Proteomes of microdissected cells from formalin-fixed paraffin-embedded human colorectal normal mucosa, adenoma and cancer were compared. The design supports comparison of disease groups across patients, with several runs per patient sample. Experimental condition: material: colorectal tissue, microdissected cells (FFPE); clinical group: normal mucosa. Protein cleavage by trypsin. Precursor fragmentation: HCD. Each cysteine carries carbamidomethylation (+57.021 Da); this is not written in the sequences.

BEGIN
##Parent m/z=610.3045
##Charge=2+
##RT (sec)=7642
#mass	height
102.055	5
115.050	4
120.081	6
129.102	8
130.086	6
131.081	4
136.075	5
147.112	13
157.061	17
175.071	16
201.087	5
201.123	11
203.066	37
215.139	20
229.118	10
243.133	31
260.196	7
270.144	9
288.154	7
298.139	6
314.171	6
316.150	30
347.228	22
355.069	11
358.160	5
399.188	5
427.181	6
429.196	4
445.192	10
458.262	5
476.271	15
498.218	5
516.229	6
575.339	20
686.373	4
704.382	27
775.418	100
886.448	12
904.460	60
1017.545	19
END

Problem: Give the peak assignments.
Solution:
- 147.112: y1
- 260.196: y2
- 347.228: y3
- 476.271: y4
- 575.339: y5
- 704.382: y6
- 775.418: y7
- 904.460: y8
- 1017.545: y9
- 203.066: b2
- 316.150: b3
- 445.192: b4
- 516.229: b5
- 129.102: y1-H2O
- 130.086: y1-NH3
- 458.262: y4-H2O
- 686.373: y6-H2O
- 886.448: y8-H2O
- 298.139: b3-H2O
- 427.181: b4-H2O
- 498.218: b5-H2O
- 175.071: a2
- 288.154: a3
- 201.087: int EA
- 201.123: int SL
- 215.139: int LE-CO
- 229.118: int DL
- 243.133: int LE
- 314.171: int LEA
- 358.160: int DLE
- 429.196: int DLEA
- 102.055: E immonium

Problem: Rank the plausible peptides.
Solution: SDLEAQ[Deamidated]VESLK
ID confidence: 0.99

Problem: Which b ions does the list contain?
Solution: b2, b3, b4 and b5.